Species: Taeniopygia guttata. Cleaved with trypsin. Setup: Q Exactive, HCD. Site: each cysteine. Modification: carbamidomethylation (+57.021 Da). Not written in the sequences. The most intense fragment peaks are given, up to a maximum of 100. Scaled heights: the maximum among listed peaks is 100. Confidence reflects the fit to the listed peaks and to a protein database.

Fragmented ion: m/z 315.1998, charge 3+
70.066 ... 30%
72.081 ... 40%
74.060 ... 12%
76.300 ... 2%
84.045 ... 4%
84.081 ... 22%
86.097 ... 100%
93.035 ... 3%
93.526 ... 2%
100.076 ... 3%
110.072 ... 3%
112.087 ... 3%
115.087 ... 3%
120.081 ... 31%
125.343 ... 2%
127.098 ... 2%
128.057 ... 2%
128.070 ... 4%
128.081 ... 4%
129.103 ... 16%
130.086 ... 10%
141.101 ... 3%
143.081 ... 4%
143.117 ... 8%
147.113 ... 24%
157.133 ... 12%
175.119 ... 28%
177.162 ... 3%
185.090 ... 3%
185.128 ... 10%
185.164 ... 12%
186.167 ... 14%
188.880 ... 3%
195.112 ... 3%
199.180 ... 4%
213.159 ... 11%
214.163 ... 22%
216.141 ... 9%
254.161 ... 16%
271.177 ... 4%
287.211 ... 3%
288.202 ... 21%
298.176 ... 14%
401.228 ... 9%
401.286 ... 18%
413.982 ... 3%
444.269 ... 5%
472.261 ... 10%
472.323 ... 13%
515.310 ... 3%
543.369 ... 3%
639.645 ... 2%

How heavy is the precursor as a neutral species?
942.578 Da; that is (m/z − 1.00728) times 3.

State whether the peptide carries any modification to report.
Nope.

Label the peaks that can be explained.
y1 +R 175.119, y2 +L 288.202, y3 +L 401.286, y4 +A 472.323, b2 +RP 254.161, b3 +F 401.228, b4 +A 472.261, y2-NH3 271.177, a4 444.269, internal AA-CO 115.087, internal AA 143.081, internal AL-CO 157.133, internal AL 185.128, Imm-P 70.066, Imm-L/I 86.097, Imm-R-NH3 112.087, Imm-F 120.081

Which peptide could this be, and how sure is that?
RPFAALLR
Confidence: almost certain, 99%

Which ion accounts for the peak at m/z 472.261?
m/z 472.261 is identified as b4, representing the first 4 residues (RPFA), charge 1+.

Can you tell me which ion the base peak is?
The m/z 86.097 peak is Imm-L/I, meaning the immonium ion of leucine or isoleucine.

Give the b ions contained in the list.
b2, b3 and b4.